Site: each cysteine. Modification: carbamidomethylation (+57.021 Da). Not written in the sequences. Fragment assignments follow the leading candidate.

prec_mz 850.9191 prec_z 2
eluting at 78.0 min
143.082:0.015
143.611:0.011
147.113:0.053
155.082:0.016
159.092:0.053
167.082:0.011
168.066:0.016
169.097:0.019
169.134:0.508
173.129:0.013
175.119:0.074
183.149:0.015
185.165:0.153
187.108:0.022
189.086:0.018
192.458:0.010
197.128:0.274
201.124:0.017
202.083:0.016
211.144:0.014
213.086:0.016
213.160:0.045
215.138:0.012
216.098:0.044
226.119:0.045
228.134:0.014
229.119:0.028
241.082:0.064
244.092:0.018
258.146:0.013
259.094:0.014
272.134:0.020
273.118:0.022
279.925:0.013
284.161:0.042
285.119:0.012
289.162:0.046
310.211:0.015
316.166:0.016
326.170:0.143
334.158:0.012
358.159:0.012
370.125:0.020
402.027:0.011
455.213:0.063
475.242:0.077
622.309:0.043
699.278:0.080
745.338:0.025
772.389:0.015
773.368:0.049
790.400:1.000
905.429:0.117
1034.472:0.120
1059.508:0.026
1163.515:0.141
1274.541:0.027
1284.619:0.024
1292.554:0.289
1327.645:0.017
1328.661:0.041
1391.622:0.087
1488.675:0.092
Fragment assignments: imm W (159.092); int PA (169.097); int PV-CO (169.134); y1 (175.119); int IP-CO (183.149); a2 (185.165); int PV (197.128); int VE-CO (201.124); int IP (211.144); int DP (213.086); b2 (213.160); int VE (229.119); int EE-H2O (241.082); int EE (259.094); y2-NH3 (272.134); y2 (289.162); b3 (310.211); int PAF (316.166); int PVE (326.170); int FW (334.158); int VEE (358.159); int PVEE (455.213); y3 (475.242); y4 (622.309); y6-NH3 (773.368); y6 (790.400); y7 (905.429); y8 (1034.472); y9 (1163.515); y10-H2O (1274.541); y10 (1292.554); y11 (1391.622); y12 (1488.675)
Putative peptide: VIPVEEEDPAFWNR
Estimated probability: 99%
Monoisotopic mass: 1699.8206 Da
Intensity explained: 84%
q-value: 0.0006
Neutral mass: 1699.824 Da
Cleavage: one end was not made by the enzyme
Order not shown by the fragments: V1-I2, P9-A10

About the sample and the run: Derived from Equus caballus. The digesting enzyme was trypsin. Precursors were fragmented using HCD.